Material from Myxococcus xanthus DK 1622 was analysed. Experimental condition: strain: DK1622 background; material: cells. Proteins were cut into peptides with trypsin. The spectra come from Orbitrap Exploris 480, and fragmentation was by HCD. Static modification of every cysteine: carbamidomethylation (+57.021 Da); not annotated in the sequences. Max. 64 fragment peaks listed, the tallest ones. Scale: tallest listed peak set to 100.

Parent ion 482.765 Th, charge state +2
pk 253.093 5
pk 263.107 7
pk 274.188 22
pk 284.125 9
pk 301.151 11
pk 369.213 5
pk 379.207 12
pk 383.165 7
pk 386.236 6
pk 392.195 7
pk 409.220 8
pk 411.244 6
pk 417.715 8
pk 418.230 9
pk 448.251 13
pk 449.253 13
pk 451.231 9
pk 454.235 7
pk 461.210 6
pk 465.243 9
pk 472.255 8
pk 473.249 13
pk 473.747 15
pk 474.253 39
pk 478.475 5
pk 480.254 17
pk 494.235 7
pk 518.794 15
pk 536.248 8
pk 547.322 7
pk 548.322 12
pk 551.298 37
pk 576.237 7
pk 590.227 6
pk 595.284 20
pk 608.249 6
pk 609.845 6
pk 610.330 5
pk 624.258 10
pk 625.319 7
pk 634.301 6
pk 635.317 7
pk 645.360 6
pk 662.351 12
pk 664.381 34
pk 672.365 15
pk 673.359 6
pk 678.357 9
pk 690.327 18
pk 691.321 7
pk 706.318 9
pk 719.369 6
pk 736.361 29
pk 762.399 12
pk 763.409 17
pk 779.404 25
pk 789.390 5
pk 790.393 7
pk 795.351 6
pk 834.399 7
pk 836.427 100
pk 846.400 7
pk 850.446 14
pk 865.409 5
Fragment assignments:
284.125,b3-NH3
301.151,b3
392.195,y3-NH3
409.220,y3
474.253,precursor-NH3 2+
480.254,y4
551.298,y5
664.381,y6
719.369,b7
779.404,y7
836.427,y8
Interpretation: KGDLAAYAR (0.99)
Molecular formula: C42H69N13O13
Calculated mass: 963.5138 Da
Matched intensity: 37%
Backbone bonds with an ion: 7 of 8
Source protein: Helicase HerA central domain-containing protein (MXAN_1591, Q1DBY0)
Residues: 804-812
Species: Myxococcus xanthus
Observed mass: 963.515 Da